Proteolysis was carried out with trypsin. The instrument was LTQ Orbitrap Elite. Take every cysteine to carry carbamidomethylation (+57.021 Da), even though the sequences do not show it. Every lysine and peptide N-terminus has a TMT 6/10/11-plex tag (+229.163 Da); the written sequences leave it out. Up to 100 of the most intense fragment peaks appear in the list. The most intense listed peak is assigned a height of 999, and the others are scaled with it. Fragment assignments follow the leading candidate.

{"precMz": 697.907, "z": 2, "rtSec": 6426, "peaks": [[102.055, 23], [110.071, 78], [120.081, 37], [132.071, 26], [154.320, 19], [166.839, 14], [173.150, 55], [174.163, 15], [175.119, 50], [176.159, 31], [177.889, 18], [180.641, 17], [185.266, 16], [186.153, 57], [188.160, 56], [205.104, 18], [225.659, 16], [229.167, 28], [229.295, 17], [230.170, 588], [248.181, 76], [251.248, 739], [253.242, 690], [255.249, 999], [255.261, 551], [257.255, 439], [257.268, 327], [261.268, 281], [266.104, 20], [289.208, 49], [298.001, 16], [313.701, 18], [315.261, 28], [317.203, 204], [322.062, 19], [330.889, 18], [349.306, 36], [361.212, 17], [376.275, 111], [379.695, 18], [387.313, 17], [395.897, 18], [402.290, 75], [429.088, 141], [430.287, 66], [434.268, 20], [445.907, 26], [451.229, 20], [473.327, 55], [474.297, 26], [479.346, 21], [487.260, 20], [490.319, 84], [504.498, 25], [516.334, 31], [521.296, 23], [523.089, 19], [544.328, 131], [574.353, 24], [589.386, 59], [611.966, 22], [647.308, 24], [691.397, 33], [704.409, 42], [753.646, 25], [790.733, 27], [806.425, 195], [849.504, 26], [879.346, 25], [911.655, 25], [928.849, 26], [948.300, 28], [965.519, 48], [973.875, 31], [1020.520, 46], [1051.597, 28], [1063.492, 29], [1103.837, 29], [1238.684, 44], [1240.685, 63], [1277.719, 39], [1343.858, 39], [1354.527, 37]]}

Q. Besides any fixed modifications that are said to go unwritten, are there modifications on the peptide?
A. Modifications to report: none.

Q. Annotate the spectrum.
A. immonium F (120.081) | tag ion (230.170) | a1 (289.208) | b1 (317.203) | y1 (376.275) | a2 (402.290) | b2 (430.287) | y2 (490.319) | a3 (516.334) | b3 (544.328) | y3 (589.386) | b4 (691.397) | y4 (704.409) | b5 (806.425) | y6 (965.519)

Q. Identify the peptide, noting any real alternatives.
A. SINFDVNK
Conf.: secure
Other contenders: none close

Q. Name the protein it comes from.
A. Dystrobrevin (A0A3Q2G5K6), residues 422 to 429; the same sequence is also encoded elsewhere (other genes: 2).

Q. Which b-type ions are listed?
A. b1, b2, b3, b4 and b5.